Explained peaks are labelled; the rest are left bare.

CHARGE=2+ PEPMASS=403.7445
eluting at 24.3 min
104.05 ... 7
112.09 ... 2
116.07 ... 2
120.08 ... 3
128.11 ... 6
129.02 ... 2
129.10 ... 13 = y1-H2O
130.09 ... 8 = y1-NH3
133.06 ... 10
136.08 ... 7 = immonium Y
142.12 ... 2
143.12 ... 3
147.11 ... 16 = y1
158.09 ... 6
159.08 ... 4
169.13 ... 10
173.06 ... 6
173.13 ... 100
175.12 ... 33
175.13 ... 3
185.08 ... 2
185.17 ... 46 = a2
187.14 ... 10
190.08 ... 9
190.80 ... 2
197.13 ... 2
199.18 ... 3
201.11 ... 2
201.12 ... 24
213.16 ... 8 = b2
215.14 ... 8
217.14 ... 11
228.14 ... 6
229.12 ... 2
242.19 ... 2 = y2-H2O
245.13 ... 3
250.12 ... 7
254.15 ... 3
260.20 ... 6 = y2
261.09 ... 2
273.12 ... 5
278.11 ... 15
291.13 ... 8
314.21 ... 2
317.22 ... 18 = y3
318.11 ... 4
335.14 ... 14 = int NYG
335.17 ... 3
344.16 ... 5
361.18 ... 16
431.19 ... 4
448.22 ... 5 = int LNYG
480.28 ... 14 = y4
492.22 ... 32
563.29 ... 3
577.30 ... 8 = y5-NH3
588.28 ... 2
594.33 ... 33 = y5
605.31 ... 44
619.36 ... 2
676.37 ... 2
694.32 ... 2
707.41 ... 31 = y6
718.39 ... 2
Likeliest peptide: VLNYGLK
P(correct): 0.90
Competing matches: none found
Molecular formula: C38H63N9O10
Explained intensity: 34%
Backbone bonds with an ion: 6 of 6
Order taken from the database: none

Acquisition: The proteins underwent trypsin digestion. Precursors were fragmented using HCD; instrument: Q Exactive HF.